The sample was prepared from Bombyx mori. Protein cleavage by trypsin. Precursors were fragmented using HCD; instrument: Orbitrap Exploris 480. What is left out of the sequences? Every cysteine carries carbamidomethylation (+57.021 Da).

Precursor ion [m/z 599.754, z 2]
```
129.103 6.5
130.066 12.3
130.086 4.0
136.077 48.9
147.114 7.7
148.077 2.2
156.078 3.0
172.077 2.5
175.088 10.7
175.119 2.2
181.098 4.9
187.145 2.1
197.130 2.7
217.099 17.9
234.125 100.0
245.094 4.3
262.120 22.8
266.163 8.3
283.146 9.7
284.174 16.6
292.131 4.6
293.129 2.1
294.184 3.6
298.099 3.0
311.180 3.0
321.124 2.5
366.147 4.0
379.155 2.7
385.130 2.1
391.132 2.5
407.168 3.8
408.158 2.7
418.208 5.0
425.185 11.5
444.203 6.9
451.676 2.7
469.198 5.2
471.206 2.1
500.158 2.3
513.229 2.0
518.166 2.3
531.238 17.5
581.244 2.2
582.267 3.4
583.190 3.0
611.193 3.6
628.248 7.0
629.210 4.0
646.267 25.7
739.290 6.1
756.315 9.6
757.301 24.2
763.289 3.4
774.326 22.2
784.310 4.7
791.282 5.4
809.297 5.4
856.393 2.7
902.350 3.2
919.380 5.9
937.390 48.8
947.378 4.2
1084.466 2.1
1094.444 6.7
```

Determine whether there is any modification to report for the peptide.
No, none.

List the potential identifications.
- NFYQDSCHK - high, 99%

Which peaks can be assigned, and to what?
y1: 147.114
y2: 284.174
y3: 444.203
y4: 531.238
y5: 646.267
y6: 774.326
y7: 937.390
y7²⁺: 469.198
y8: 1084.466
b2: 262.120
b3: 425.185
y1-H2O: 129.103
y1-NH3: 130.086
y2-H2O: 266.163
y4-H2O: 513.229
y6-H2O: 756.315
y6-NH3: 757.301
y6-NH3²⁺: 379.155
y7-H2O: 919.380
b2-NH3: 245.094
b3-NH3: 408.158
a2: 234.125
int(YQ): 292.131
int(CH): 298.099
int(SCH): 385.130
int(DSCH): 500.158
imm Y: 136.077

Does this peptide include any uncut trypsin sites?
No missed sites.

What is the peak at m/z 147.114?
The signal at m/z 147.114 is annotated y1: the last residue (K), charge 1+.